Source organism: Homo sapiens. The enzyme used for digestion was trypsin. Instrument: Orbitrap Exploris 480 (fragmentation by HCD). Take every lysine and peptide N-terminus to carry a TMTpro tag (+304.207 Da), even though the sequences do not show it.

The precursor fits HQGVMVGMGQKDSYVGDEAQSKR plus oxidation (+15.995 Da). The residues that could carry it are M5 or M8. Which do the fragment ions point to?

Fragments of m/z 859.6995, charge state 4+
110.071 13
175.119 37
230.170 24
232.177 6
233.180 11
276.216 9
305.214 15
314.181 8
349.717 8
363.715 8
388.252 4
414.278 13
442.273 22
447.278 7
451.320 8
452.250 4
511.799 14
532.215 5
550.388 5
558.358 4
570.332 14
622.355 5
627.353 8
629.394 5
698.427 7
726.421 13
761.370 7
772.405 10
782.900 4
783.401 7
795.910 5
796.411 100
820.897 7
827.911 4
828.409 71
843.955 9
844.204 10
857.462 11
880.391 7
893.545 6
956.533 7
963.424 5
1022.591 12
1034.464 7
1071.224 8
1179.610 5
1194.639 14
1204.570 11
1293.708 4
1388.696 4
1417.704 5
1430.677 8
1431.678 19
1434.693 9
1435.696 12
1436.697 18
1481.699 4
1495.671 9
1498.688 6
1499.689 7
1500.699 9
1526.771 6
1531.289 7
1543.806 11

The site is M8, that is, HQGVMVGM[Oxidation]GQKDSYVGDEAQSKR. The evidence from b5 at 857.462 and b6 at 956.533 fits M8 and not M5.

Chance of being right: 98%
Peak annotations: 175.12 y1, 893.55 y5, 447.28 y5 2+, 1022.59 y6, 511.80 y6 2+, 1194.64 y8, 1293.71 y9, 1543.81 y11, 772.41 y11 2+, 442.27 b1, 570.33 b2, 627.35 b3, 314.18 b3 2+, 726.42 b4, 363.72 b4 2+, 857.46 b5, 956.53 b6, 1526.77 y11-NH3, 414.28 a1, 698.43 a4, 110.07 imm(H), 305.21 whole tag